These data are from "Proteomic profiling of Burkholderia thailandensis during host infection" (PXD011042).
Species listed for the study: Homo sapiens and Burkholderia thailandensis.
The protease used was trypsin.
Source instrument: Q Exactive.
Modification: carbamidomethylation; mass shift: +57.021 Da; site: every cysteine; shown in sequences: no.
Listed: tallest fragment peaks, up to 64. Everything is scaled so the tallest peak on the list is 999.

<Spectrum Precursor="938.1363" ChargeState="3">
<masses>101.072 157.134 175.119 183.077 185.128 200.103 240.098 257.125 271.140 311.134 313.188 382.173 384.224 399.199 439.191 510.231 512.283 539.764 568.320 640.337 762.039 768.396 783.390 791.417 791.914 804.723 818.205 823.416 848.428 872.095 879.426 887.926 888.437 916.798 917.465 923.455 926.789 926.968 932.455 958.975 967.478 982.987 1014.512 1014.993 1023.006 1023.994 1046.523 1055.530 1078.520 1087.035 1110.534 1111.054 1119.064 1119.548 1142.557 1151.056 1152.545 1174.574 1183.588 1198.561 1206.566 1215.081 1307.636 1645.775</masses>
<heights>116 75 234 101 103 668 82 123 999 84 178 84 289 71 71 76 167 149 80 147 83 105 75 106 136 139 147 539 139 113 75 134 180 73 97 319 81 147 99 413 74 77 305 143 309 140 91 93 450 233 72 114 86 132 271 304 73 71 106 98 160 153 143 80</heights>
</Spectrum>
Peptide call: AQALQQQQAAEPAAEAKPM[Oxidation]HEQHKR 0.99
Modifications: oxidation on M19
Formula: C117H190N40O39S
Assigned peaks: 175.119 = y1 | 1078.520 = y8 | 539.764 = y8(2+) | 823.416 = y14(2+) | 887.926 = y15(2+) | 923.455 = y16(2+) | 958.975 = y17(2+) | 1023.006 = y18(2+) | 1087.035 = y19(2+) | 1151.056 = y20(2+) | 1215.081 = y21(2+) | 200.103 = b2 | 271.140 = b3 | 384.224 = b4 | 512.283 = b5 | 640.337 = b6 | 768.396 = b7 | 917.465 = y7-CH4SO | 791.417 = y14-CH4SO(2+) | 926.968 = y17-CH4SO(2+) | 1119.064 = y20-CH4SO(2+) | 1142.557 = y20-NH3(2+) | 1206.566 = y21-NH3(2+) | 183.077 = b2-NH3 | 879.426 = b8-NH3 | 916.798 = parent-CH4SO(3+) | 932.455 = parent-NH3(3+) | 157.134 = int(AL-CO) | 185.128 = int(AL) | 257.125 = int(QQ) | 313.188 = int(QAL) | 399.199 = int(QQAA) | 101.072 = Q immonium | 791.914 = y14-CH4SO(2+) isotope